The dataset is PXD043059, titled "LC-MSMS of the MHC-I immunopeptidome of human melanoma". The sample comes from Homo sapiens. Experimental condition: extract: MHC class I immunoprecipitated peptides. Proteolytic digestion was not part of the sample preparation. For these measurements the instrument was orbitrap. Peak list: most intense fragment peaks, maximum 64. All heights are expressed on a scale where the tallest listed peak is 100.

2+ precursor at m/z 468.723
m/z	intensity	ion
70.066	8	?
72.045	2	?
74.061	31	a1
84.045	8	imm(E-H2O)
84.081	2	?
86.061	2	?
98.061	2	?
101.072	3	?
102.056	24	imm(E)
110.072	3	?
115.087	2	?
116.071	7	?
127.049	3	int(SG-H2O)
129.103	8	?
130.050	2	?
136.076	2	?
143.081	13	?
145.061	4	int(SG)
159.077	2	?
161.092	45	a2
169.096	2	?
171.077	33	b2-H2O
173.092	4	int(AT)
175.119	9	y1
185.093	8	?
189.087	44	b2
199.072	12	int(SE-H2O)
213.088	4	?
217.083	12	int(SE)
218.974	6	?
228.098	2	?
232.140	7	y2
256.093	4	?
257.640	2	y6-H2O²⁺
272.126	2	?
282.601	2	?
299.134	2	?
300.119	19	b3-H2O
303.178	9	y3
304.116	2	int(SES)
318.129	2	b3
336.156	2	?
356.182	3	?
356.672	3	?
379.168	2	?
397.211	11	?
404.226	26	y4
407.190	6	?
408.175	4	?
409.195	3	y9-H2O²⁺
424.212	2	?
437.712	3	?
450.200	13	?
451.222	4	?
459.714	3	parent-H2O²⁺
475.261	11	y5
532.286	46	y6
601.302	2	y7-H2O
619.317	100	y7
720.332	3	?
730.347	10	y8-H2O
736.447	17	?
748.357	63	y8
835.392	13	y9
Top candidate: TSESGATAGR (prob. 99%)
Molecular formula: C35H61N13O17 | Matched intensity: 77% | Protein match: E3 ubiquitin-protein ligase Praja-2 (PJA2, O43164) | Position in protein: 395-404 | Species: Homo sapiens | Neutral mass: 935.431 Da